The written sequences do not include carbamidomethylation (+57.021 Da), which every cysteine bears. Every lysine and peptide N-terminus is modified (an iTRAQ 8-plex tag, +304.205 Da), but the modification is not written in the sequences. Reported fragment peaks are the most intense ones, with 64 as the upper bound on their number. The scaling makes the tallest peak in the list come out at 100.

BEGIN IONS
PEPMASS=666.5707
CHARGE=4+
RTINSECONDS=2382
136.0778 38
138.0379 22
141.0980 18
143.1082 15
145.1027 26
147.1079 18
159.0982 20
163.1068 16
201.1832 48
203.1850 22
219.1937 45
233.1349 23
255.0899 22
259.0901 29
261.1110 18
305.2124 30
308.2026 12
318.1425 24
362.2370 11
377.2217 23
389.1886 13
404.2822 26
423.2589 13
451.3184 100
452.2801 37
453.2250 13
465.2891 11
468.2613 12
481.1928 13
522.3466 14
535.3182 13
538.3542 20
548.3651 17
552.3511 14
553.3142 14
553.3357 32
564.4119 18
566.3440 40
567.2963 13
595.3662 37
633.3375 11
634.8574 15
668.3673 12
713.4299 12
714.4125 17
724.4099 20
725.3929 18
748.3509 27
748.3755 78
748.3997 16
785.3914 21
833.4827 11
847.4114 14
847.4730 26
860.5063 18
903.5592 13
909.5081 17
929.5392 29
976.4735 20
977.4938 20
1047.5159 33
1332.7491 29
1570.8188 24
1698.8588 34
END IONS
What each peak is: 451.32 [y1 +K], 566.34 [y2 +D], 404.28 [b1 +V], 748.38 [b4 +NDD], 976.47 [b6 +VE], 1047.52 [b7 +A], 318.14 [internal-PYG], 136.08 [immonium Y], 305.21 [tag ion]
Suggested sequence: VNDDVEAPYGYMEYFDK (good, 90%)
Modifications: only the fixed ones | Monoisotopic mass: 2662.2722 Da | Error: -7.0 ppm | Share of listed intensity explained: 26% | Bond coverage: 6 of 16 | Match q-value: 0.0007 | Precursor neutral mass: 2662.254 Da

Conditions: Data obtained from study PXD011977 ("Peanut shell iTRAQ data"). Material from Arachis hypogaea was analysed. Sample details: run type: fraction series; material: shell; extract: high-pH reversed-phase peptide fraction; itraq channels: mixed treatment conditions. Proteins were digested with trypsin. Instrument for these spectra: TripleTOF 5600.